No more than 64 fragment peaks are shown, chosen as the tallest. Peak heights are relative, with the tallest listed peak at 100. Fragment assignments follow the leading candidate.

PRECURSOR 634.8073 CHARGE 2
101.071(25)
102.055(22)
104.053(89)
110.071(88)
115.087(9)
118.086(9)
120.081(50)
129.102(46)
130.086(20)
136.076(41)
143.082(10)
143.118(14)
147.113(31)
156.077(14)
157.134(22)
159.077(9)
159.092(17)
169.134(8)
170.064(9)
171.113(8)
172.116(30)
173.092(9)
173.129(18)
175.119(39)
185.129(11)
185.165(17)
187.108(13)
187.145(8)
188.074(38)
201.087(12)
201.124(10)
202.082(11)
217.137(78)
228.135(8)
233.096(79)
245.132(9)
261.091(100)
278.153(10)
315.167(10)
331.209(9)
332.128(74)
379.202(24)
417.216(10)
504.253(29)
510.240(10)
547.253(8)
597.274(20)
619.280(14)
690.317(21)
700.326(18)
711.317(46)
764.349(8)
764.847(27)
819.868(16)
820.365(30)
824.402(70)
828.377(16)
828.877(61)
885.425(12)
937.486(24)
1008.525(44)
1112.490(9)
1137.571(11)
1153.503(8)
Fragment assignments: 147.113: y1; 278.153: y2; 379.202: y3; 510.240: y4; 597.274: y5; 711.317: y6; 824.402: y7; 937.486: y8; 1008.525: y9; 1137.571: y10; 261.091: b2; 332.128: b3; 129.102: y1-H2O; 130.086: y1-NH3; 233.096: a2; 315.167: int INS; 102.055: imm. E; 104.053: imm. M
Putative peptide: MEAIINSMTMK [99%]
Modified residues: none; Molecular formula: C52H93N13O17S3; Mass error: +2.0 ppm

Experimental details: The enzyme used for digestion was trypsin. For these spectra the fragmentation method was HCD.